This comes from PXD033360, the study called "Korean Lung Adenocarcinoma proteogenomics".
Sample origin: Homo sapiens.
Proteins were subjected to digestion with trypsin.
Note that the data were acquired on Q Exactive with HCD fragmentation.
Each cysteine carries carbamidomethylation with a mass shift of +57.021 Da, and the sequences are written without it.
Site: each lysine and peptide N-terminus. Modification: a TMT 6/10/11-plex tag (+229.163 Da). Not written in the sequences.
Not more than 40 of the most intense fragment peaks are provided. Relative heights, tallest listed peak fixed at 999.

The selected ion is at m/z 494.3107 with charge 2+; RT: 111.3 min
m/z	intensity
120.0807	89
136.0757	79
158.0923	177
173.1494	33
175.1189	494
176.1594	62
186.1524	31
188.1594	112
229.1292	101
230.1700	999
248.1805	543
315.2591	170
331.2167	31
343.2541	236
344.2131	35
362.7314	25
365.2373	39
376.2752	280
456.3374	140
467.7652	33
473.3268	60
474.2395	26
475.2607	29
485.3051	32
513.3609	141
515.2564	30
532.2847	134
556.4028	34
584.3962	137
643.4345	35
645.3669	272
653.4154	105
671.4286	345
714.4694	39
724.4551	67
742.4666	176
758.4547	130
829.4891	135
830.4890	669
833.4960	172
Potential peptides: {"LLGASAAR": "99%"}
Modifications: only the fixed ones; Chemical formula: C40[13C]4H79N12[15N]O12; Calculated monoisotopic mass: 986.6076 Da; Precursor error: -0.7 ppm; Share of listed intensity explained: 60%; Cleavages seen: 7 of 7; From protein: Polypeptide N-acetylgalactosaminyltransferase 12 (GALNT12, Q8IXK2); Measured neutral mass: 986.607 Da; Residues whose order the peaks leave open: none
Fragment matches: y1 (175.1189), y5 (475.2607), y6 (532.2847), y7 (645.3669), b1 (343.2541), b2 (456.3374), b3 (513.3609), b4 (584.3962), b5 (671.4286), b6 (742.4666), y1-NH3 (158.0923), y2-NH3 (229.1292), y6-NH3 (515.2564), b5-H2O (653.4154), b6-H2O (724.4551), a1 (315.2591), a4 (556.4028), a5 (643.4345), a6 (714.4694), precursor-H2O++ (485.3051), cleaved tag (230.1700)